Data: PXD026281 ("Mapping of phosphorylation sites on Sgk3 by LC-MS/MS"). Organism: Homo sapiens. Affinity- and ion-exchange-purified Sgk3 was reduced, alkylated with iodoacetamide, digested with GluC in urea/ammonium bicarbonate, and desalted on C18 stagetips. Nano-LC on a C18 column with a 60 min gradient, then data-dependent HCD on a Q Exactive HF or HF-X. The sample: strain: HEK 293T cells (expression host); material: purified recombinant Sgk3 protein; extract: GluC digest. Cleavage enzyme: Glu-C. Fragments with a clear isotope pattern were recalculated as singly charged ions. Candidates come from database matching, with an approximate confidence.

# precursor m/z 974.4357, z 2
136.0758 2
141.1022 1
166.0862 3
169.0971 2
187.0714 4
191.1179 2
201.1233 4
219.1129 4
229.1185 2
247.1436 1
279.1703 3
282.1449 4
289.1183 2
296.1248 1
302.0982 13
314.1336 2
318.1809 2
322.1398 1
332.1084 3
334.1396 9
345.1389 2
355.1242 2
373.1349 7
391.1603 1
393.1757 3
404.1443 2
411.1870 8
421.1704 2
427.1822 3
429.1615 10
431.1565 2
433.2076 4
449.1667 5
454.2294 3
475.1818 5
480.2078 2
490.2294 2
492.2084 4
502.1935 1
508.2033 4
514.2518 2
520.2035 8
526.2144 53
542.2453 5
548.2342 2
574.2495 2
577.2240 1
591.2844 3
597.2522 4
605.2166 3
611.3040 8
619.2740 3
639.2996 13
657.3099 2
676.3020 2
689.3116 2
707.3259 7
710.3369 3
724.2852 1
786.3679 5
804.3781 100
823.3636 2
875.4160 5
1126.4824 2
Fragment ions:
136.0758: immonium Y
141.1022: int(AP-CO)
166.0862: y1
169.0971: int(AP)
187.0714: b2
191.1179: int(AF-CO)
201.1233: int(DL-CO)
219.1129: int(AF)
229.1185: int(DL)
247.1436: int(FV)
279.1703: y2
282.1449: int(PPS)
296.1248: int(PSE-H2O)
302.0982: b3
314.1336: int(PSE)
318.1809: int(AFV)
322.1398: int(SYA)
332.1084: int(SED)
334.1396: int(DAF)
345.1389: a4
355.1242: b4-H2O
373.1349: b4
411.1870: int(PPSE)
429.1615: int(PSED)
433.2076: int(DAFV)
449.1667: int(DDAF)
492.2084: a5
502.1935: b5-H2O
520.2035: b5
526.2144: int(PPSED)
542.2453: int(PSEDL)
619.2740: b6
639.2996: int(PPSEDL)
689.3116: y6-H2O
707.3259: y6
786.3679: y7-H2O
804.3781: y7
823.3636: b8
875.4160: y8
1126.4824: b11-H2O
Best match: ADDAFVGFSYAPPSEDLF - firm, 99%
Mods: none
Chemical formula: C91H122N18O30
Monoisotopic mass: 1946.8574 Da
Precursor mass error: -0.3 ppm
Backbone bonds with an ion: 11 of 17
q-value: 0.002
Protein match: Serine/threonine-protein kinase Sgk3 (SGK3, Q96BR1)
Observed mass: 1946.857 Da
Termini: one end was not made by the enzyme
Residues the ladder does not order: A1-D2, G7-F8, S9-Y10, P13-D16